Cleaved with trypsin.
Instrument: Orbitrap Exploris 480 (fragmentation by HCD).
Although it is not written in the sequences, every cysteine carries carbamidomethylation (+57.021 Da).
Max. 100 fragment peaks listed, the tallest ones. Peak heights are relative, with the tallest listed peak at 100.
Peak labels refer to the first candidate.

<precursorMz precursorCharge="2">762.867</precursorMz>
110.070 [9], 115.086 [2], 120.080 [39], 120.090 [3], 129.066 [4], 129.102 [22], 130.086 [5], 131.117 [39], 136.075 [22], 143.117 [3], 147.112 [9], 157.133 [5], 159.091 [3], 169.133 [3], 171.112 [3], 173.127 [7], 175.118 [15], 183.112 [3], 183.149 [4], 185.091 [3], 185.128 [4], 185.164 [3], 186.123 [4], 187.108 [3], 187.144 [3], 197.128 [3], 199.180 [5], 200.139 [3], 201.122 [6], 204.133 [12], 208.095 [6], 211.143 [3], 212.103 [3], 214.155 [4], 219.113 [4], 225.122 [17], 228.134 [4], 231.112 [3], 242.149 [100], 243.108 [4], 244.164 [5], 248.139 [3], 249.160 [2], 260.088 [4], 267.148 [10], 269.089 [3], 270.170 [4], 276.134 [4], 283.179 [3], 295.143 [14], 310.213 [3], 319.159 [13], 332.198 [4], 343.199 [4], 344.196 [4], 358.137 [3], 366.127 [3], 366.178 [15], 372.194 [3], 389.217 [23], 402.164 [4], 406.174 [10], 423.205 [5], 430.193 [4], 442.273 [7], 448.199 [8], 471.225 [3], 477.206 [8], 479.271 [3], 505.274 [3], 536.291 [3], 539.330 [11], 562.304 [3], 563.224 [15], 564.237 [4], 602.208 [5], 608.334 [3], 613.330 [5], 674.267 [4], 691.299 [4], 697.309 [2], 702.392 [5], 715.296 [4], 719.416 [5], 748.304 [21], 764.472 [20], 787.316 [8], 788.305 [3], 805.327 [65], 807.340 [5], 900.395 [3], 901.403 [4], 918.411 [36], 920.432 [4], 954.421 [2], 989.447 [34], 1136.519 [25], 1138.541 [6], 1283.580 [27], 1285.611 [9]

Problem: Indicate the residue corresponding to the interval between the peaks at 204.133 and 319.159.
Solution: A gap of 115.026 fits asparagine (N) with deamidation, residue mass 115.027.

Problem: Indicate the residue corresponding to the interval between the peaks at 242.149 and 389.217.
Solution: Gap of 147.068 observed, consistent with residue mass 147.068 for phenylalanine (F).

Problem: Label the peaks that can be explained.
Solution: y1 +K 147.112 | y2 +G 204.133 | y3 +N(deam) 319.159 | y4 +E 448.199 | y5 +D 563.224 | y7 +GQ 748.304 | y8 +G 805.327 | y9 +L 918.411 | y10 +A 989.447 | y11 +F 1136.519 | y12 +F 1283.580 | b2 +LQ 242.149 | b3 +F 389.217 | y1-H2O 129.102 | y1-NH3 130.086 | y2-H2O 186.123 | y2-NH3 187.108 | y4-H2O 430.193 | y6-NH3 674.267 | y8-H2O 787.316 | y8-NH3 788.305 | y9-H2O 900.395 | y13-H2O²⁺ 697.309 | b2-NH3 225.122 | b3-NH3 372.194 | b6-H2O 702.392 | a2 214.155 | internal LG-CO 143.117 | internal AL-CO 157.133 | internal LG 171.112 | internal AL 185.128 | internal FA 219.113 | internal LGG 228.134 | internal GGQ 243.108 | internal QF-CO 248.139 | internal FF-CO 267.148 | internal QF 276.134 | internal FF 295.143 | internal FAL 332.198 | internal FFA 366.178 | immonium F 120.080

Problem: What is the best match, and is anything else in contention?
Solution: LQFFALGGQDEN(deam)GK (confidence 0.99)

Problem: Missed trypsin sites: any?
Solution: No missed sites.